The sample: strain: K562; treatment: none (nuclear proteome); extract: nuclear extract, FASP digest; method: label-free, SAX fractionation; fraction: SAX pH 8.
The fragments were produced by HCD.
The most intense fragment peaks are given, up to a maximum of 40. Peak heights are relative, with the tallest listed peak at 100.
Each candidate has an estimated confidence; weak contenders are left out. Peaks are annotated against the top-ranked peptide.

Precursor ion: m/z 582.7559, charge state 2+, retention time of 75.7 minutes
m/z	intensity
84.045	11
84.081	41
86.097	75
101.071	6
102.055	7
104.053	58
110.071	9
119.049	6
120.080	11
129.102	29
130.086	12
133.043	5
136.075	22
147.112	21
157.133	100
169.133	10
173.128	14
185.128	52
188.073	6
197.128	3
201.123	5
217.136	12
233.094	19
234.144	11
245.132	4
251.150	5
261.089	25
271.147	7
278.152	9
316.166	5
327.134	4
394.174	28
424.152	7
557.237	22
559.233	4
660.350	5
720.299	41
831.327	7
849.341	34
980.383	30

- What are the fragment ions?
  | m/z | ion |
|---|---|
| 147.112 | y1 +K |
| 234.144 | y2 +S |
| 394.174 | y3 +C[Carbamidomethyl] |
| 557.237 | y4 +Y |
| 720.299 | y5 +Y |
| 849.341 | y6 +E |
| 980.383 | y7 +M |
| 185.128 | b2 +AL |
| 316.166 | b3 +M |
| 129.102 | y1-H2O |
| 130.086 | y1-NH3 |
| 831.327 | y6-H2O |
| 157.133 | a2 |
| 217.136 | LM-CO internal |
| 233.094 | ME-CO internal |
| 245.132 | LM internal |
| 261.089 | ME internal |
| 327.134 | YY internal |
| 424.152 | MEY internal |
| 84.045 | E-H2O immonium |
| 84.081 | K-NH3 immonium |
| 86.097 | L/I immonium |
| 102.055 | E immonium |
| 104.053 | M immonium |
| 133.043 | C(cam) immonium |
| 136.075 | Y immonium |

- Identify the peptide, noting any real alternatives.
  ALMEYYC[Carbamidomethyl]SK
Match confidence: 0.99